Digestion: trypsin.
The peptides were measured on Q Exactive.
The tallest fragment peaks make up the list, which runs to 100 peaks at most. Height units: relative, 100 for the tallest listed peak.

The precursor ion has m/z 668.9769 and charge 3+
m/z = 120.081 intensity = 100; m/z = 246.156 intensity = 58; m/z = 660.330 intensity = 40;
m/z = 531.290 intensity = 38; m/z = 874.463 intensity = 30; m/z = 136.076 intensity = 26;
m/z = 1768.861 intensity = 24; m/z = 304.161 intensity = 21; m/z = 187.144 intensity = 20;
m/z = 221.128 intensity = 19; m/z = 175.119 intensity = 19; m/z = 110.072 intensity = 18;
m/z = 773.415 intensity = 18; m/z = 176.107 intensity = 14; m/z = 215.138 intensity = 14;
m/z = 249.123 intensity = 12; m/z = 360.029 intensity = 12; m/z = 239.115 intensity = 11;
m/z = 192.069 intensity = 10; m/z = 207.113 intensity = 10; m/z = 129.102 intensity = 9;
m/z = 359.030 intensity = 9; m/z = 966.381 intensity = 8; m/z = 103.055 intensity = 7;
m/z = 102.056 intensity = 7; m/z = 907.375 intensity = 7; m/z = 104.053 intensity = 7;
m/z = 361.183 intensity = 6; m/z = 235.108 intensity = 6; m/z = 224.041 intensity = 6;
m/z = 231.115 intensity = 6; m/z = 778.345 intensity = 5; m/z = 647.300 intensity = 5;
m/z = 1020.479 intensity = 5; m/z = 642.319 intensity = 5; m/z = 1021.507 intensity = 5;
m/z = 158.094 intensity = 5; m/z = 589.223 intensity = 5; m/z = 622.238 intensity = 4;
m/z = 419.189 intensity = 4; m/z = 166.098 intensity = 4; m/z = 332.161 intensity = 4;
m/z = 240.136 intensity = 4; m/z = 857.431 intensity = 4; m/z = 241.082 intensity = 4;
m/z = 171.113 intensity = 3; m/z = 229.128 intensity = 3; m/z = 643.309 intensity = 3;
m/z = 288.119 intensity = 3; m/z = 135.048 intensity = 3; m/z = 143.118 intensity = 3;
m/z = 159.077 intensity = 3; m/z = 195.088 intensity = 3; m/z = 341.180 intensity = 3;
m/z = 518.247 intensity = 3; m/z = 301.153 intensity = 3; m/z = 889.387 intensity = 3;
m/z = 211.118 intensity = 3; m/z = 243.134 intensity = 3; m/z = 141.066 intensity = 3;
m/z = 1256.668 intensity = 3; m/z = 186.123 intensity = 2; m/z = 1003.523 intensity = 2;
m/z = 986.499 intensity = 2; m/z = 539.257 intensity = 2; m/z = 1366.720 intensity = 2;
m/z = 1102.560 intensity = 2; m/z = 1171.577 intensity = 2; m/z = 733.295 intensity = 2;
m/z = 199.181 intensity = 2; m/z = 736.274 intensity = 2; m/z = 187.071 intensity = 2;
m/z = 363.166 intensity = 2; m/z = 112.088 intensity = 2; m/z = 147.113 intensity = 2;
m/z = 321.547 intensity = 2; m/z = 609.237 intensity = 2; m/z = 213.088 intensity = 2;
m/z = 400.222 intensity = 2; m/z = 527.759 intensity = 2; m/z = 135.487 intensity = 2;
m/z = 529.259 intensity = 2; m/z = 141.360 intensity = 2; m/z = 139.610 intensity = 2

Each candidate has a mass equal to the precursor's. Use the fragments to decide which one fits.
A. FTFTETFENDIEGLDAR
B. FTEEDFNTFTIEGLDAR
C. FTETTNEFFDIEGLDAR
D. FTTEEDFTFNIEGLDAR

Choose B, FTEEDFNTFTIEGLDAR. Matching b and y ions: 7 for A, 9 for B, 7 for C and 7 for D.

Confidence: secure
Assigned peaks: [(175.119, "y1"), (246.156, "y2"), (361.183, "y3"), (531.290, "y5"), (660.330, "y6"), (773.415, "y7"), (874.463, "y8"), (249.123, "b2"), (622.238, "b5"), (158.094, "y1-NH3"), (229.128, "y2-NH3"), (642.319, "y6-H2O"), (643.309, "y6-NH3"), (857.431, "y8-NH3"), (1003.523, "y9-H2O"), (231.115, "b2-H2O"), (966.381, "b8-H2O"), (221.128, "a2"), (143.118, "int. GL-CO"), (159.077, "int. EG-CO"), (171.113, "int. GL"), (187.071, "int. EG"), (187.144, "int. TI-CO"), (215.138, "int. TI"), (243.134, "int. IE"), (363.166, "int. FNT"), (102.056, "imm(E)"), (112.088, "imm(R-NH3)"), (120.081, "imm(F)")]